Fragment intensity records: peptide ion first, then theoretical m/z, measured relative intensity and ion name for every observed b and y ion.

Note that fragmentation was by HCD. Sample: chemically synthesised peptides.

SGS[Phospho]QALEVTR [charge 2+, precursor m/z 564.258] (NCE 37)
145.061 <12> b2
175.119 <21> y1
276.167 <17> y2
309.184 <1> y5^2+
312.059 <3> b3
375.235 <34> y3
504.278 <59> y4
617.362 <100> y5
688.399 <87> y6
816.457 <12> y7

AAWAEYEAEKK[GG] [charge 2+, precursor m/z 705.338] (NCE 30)
143.081 <8> b2
261.156 <23> y1
329.161 <67> b3
389.251 <43> y2
400.198 <37> b4
441.222 <1> y6^2+
518.293 <23> y3
529.241 <18> b5
541.262 <2> y8^2+
589.330 <48> y4
634.301 <22> y9^2+
669.820 <2> y10^2+
692.304 <8> b6
718.373 <46> y5
821.346 <6> b7
881.436 <100> y6
892.384 <3> b8
1010.479 <89> y7
1021.426 <1> b9
1081.516 <94> y8
1267.595 <9> y9

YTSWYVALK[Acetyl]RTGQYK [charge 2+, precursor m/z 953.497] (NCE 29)
265.118 <11> b2
310.176 <20> y2
352.150 <4> b3
495.256 <10> y4
538.230 <11> b4
596.304 <11> y5
603.354 <4> y10^2+
684.885 <19> y11^2+
701.293 <4> b5
752.405 <21> y6
777.925 <21> y12^2+
821.441 <60> y13^2+
871.965 <18> y14^2+
922.510 <35> y7
1035.595 <45> y8
1106.632 <100> y9
1205.700 <64> y10
1310.689 <6> b10
1368.763 <47> y11
1554.843 <4> y12
1596.817 <9> b13
1641.875 <12> y13

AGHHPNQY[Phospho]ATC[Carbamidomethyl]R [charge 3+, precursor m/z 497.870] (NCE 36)
129.066 <6> b2
175.119 <23> y1
266.125 <53> b3
307.643 <24> b6^2+
335.150 <24> y2
371.673 <22> b7^2+
403.184 <55> b4
436.197 <60> y3
493.187 <11> b8^2+
507.234 <100> y4
545.213 <17> y8^2+
614.279 <18> b6
742.338 <8> b7
750.264 <59> y5
878.323 <11> y6
992.366 <16> y7
1089.418 <27> y8

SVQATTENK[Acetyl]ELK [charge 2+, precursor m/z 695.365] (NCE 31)
147.113 <14> y1
187.108 <39> b2
260.197 <14> y2
315.166 <50> b3
386.203 <17> b4
389.239 <8> y3
452.243 <2> y7^2+
487.251 <2> b5
502.767 <2> y8^2+
559.345 <15> y4
602.314 <3> y10^2+
673.388 <35> y5
802.430 <31> y6
903.478 <66> y7
1004.526 <100> y8
1075.563 <98> y9
1203.622 <26> y10

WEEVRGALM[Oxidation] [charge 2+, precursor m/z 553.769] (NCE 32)
166.053 <99> y1
279.137 <23> y2
316.129 <19> b2
407.196 <3> y4
445.172 <3> b3
471.246 <3> b8^2+
563.297 <18> y5
662.365 <33> y6
700.341 <6> b5
791.408 <100> y7
828.400 <16> b7
920.451 <72> y8
941.484 <24> b8

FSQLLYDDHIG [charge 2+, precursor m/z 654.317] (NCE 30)
189.123 <5> y2
235.108 <21> b2
326.182 <27> y3
360.153 <1> y6^2+
363.166 <52> b3
416.695 <4> y7^2+
441.209 <24> y4
476.250 <32> b4
537.267 <2> y9^2+
556.236 <32> y5
589.334 <7> b5
719.299 <100> y6
752.398 <1> b6
832.384 <86> y7
945.468 <54> y8
1073.526 <7> y9
1160.558 <12> y10

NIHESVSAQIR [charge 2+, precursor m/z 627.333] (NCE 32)
175.119 <6> y1
228.134 <3> b2
288.203 <2> y2
365.193 <20> b3
416.262 <2> y3
487.299 <4> y4
494.236 <9> b4
513.770 <100> y9^2+
570.312 <5> y10^2+
574.331 <16> y5
581.268 <3> b5
673.399 <11> y6
680.336 <1> b6
760.431 <57> y7
889.474 <65> y8
1026.533 <33> y9